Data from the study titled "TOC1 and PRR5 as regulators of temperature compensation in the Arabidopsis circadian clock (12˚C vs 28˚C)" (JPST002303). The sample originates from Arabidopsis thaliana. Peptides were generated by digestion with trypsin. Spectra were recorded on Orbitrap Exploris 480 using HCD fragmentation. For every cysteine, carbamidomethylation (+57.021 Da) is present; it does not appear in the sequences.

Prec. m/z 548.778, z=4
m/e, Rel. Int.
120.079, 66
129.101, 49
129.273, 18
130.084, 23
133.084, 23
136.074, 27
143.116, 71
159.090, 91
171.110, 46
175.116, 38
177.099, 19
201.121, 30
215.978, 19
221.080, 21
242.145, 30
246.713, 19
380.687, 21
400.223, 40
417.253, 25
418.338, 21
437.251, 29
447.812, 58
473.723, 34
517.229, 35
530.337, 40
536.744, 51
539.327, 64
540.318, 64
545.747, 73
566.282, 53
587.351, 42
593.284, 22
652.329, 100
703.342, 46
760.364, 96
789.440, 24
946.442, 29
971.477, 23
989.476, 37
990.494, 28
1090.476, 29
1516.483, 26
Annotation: 120.079 immonium F | 136.074 immonium Y | 143.116 int IG-CO | 159.090 immonium W | 171.110 int IG | 175.116 y1 | 380.687 y6^2+ | 400.223 b7-H2O^2+ | 417.253 b3 | 437.251 y3 | 473.723 y7^2+ | 517.229 y8^2+ | 530.337 b4 | 536.744 y9-H2O^2+ | 545.747 y9^2+ | 566.282 y4 | 587.351 b5 | 593.284 y10-H2O^2+ | 703.342 y5 | 760.364 y6 | 946.442 y7 | 971.477 b9-H2O | 989.476 b9 | 1090.476 y9
Ranking:
1. FRLIGTEGDIGSWGHEYVR: very high, 99%
Mods: none
Intensity explained: 63%
Bond coverage: 12 of 18
From protein: 26S proteasome non-ATPase regulatory subunit 2 homolog A (RPN1A, Q9SIV2)
Protein positions: 138-156
Stretches of unproven order: F1-L3, T6-D9, Y17-V18